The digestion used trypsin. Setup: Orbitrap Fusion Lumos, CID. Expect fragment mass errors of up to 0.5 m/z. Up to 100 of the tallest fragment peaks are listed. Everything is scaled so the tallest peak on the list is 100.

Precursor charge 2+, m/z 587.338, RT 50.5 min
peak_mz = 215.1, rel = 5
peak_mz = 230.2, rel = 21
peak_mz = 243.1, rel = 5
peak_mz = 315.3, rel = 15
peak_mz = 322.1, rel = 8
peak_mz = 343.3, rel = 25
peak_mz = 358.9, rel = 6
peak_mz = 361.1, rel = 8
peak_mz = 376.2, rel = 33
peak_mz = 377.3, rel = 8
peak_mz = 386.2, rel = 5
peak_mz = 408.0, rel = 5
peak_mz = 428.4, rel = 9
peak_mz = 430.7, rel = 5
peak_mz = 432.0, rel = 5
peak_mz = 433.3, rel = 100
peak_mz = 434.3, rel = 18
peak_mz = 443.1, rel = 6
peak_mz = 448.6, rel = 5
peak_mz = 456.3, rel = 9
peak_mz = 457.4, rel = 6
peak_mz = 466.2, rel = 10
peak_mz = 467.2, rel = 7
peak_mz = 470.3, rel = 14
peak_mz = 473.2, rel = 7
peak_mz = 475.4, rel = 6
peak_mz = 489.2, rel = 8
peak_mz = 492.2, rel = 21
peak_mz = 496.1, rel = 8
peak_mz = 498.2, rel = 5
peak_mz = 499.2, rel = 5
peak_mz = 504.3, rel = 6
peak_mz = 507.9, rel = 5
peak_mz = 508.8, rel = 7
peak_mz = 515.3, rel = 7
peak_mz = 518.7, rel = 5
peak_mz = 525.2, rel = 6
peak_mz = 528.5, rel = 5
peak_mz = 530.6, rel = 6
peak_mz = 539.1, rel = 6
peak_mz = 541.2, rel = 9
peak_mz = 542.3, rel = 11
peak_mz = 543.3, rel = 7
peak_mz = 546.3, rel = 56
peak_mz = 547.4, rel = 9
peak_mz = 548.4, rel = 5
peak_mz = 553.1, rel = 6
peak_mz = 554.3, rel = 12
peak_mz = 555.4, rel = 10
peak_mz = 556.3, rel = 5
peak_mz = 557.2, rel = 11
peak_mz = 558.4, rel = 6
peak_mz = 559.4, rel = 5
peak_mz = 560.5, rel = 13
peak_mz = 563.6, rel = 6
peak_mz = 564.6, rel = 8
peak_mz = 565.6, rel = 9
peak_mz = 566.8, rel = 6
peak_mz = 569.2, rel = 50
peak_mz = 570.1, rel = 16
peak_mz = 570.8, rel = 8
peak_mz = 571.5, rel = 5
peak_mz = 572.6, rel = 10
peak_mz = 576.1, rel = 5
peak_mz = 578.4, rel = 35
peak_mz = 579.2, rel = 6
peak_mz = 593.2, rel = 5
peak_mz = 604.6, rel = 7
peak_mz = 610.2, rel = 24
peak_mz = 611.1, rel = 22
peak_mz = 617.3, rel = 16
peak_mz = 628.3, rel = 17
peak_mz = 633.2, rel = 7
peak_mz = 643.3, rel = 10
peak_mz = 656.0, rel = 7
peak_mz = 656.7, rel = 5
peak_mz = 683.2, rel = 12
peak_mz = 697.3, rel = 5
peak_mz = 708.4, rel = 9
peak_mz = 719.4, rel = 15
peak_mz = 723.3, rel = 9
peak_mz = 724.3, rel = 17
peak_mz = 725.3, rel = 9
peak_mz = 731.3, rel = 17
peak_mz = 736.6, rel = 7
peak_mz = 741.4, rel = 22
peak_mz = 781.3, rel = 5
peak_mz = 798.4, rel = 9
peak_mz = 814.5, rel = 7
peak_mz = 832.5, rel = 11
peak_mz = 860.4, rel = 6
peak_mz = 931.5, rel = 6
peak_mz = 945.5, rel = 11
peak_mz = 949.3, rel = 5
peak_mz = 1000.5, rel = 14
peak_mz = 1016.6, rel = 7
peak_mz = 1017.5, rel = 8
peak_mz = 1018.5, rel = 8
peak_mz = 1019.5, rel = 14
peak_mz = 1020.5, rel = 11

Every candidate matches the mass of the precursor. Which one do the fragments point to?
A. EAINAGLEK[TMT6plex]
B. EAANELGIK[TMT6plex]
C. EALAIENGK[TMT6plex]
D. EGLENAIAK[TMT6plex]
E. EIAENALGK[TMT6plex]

EIAENALGK[TMT6plex], candidate E.

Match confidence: firm
Peak labels: 215.1 (a2) | 243.1 (b2) | 376.2 (y1) | 377.3 (y1 isotope) | 430.7 (y6(2+)) | 433.3 (y2) | 434.3 (y2 isotope) | 466.2 (y7(2+)) | 546.3 (y3) | 547.4 (y3 isotope) | 557.2 (b5) | 578.4 (prec-18(2+)) | 610.2 (b6-18) | 617.3 (y4) | 628.3 (b6) | 723.3 (b7-18) | 724.3 (b7-17) | 725.3 (b7-17 isotope) | 731.3 (y5) | 741.4 (b7) | 781.3 (b8-17) | 798.4 (b8) | 860.4 (y6) | 931.5 (y7)